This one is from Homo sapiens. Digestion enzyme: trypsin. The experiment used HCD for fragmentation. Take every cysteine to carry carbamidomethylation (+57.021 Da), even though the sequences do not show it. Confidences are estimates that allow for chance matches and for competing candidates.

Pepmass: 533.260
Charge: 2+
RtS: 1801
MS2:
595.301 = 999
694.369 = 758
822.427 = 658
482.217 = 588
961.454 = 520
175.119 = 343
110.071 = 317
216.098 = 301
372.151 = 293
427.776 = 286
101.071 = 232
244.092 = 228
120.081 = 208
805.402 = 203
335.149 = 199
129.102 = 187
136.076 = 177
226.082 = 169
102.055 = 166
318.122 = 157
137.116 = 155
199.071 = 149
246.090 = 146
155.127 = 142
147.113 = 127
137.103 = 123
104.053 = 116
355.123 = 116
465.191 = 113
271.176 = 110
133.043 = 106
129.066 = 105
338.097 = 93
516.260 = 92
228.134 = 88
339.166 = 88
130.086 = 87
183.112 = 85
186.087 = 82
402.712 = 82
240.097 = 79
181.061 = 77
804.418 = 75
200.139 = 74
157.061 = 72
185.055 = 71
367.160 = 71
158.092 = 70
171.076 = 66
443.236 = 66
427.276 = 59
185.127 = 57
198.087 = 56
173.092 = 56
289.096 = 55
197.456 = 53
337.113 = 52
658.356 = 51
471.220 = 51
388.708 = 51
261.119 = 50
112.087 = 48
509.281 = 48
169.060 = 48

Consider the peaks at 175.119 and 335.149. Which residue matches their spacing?
The step is 160.030; cysteine (C) with carbamidomethylation has residue mass 160.031 and matches it.

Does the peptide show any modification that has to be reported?
No modifications to list.

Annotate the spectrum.
175.119 y1, 335.149 y2, 482.217 y3, 595.301 y4, 694.369 y5, 822.427 y6, 244.092 b2, 372.151 b3, 471.220 b4, 158.092 y1-17, 318.122 y2-17, 465.191 y3-17, 805.402 y6-17, 226.082 b2-18, 355.123 b3-17, 216.098 a2, 200.139 QV-28 internal, 228.134 QV internal, 101.071 immonium Q, 102.055 immonium E, 112.087 immonium R-17, 120.081 immonium F, 133.043 immonium C(cam)

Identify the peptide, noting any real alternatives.
1) NEQVLFCR (confidence 0.99)

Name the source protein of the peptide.
DNA excision repair protein ERCC-6 (ERCC6, Q03468), residues 760 to 767.

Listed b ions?
b2, b3 and b4.

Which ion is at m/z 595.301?
m/z 595.301 is identified as y4, representing the last 4 residues (LFCR), charge 1+.